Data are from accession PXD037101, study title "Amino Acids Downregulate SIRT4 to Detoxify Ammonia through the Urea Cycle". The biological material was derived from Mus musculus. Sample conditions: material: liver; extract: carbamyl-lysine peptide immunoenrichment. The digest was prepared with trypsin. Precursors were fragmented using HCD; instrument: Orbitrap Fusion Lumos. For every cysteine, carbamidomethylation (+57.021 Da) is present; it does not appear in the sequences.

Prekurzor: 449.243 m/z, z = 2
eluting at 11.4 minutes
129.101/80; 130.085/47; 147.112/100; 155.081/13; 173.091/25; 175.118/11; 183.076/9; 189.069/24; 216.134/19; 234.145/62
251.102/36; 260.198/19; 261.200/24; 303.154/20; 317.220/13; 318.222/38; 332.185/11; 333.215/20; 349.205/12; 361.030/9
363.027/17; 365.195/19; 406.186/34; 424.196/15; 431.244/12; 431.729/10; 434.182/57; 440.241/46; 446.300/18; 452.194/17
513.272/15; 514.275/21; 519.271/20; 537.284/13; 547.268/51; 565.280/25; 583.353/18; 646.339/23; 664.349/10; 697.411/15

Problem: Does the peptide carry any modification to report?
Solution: No modifications to list.

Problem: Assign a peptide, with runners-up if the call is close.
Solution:
- EANHLVSK: near certain, 99%

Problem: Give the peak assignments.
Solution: 130.085 y1-NH3 | 147.112 y1 | 173.091 a2 | 183.076 b2-H2O | 216.134 y2-H2O | 234.145 y2 | 333.215 y3 | 349.205 y6^2 | 365.195 int NHL | 424.196 a4 | 434.182 b4-H2O | 440.241 parent-H2O^2 | 446.300 y4 | 452.194 b4 | 537.284 a5 | 547.268 b5-H2O | 565.280 b5 | 583.353 y5 | 646.339 b6-H2O | 664.349 b6 | 697.411 y6

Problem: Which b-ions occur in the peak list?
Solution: b4, b5 and b6.

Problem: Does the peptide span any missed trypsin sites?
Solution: Zero.

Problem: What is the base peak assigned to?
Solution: The peak at m/z 147.112 is the ion y1, which here means the last residue (K), charge 1+.